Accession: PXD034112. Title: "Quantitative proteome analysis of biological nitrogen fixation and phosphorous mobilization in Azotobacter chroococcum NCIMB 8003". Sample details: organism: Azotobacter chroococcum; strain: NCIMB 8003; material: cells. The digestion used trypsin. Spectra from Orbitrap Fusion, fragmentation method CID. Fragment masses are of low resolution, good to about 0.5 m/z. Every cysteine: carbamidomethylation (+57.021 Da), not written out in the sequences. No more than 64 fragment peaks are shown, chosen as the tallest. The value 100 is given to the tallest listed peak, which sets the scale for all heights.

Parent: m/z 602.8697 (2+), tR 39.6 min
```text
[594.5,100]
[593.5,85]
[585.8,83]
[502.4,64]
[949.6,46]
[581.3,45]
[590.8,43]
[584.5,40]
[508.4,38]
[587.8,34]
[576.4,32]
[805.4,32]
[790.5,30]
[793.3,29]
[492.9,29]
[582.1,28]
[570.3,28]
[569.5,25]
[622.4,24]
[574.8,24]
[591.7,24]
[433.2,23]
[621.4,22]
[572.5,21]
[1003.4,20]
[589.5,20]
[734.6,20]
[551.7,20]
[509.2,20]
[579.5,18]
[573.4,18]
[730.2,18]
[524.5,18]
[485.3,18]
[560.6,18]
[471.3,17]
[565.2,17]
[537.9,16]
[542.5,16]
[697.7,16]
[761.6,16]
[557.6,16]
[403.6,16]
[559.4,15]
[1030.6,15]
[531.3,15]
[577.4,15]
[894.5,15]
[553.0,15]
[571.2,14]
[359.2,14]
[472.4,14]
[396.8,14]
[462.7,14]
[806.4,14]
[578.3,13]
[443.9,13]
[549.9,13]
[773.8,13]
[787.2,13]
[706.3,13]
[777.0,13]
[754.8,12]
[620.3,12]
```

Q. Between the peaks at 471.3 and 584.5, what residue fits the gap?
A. The observed gap, 113.2, agrees with the residue mass of leucine or isoleucine (L/I), 113.1.

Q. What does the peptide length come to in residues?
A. A total of 10 residues.

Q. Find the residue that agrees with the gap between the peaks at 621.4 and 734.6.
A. It works out to 113.2, which fits leucine or isoleucine (L/I) (residue mass 113.1).

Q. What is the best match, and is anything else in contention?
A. VRSQIIGYIR
Estimated confidence: 99%

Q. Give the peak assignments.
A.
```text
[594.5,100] n/a
[593.5,85] prec-H2O²⁺
[585.8,83] n/a
[502.4,64] n/a
[949.6,46] y8
[581.3,45] n/a
[590.8,43] n/a
[584.5,40] b5
[508.4,38] y4
[587.8,34] n/a
[576.4,32] n/a
[805.4,32] n/a
[790.5,30] n/a
[793.3,29] n/a
[492.9,29] n/a
[582.1,28] n/a
[570.3,28] n/a
[569.5,25] n/a
[622.4,24] n/a
[574.8,24] n/a
[591.7,24] n/a
[433.2,23] y3-H2O
[621.4,22] y5
[572.5,21] n/a
[1003.4,20] n/a
[589.5,20] n/a
[734.6,20] y6
[551.7,20] n/a
[509.2,20] n/a
[579.5,18] n/a
[573.4,18] n/a
[730.2,18] n/a
[524.5,18] n/a
[485.3,18] n/a
[560.6,18] n/a
[471.3,17] b4
[565.2,17] n/a
[537.9,16] n/a
[542.5,16] n/a
[697.7,16] b6
[761.6,16] n/a
[557.6,16] n/a
[403.6,16] n/a
[559.4,15] n/a
[1030.6,15] b9
[531.3,15] n/a
[577.4,15] n/a
[894.5,15] n/a
[553.0,15] n/a
[571.2,14] n/a
[359.2,14] n/a
[472.4,14] n/a
[396.8,14] n/a
[462.7,14] n/a
[806.4,14] n/a
[578.3,13] n/a
[443.9,13] n/a
[549.9,13] n/a
[773.8,13] n/a
[787.2,13] n/a
[706.3,13] n/a
[777.0,13] n/a
[754.8,12] n/a
[620.3,12] n/a
```

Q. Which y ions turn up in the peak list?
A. y4, y5, y6 and y8.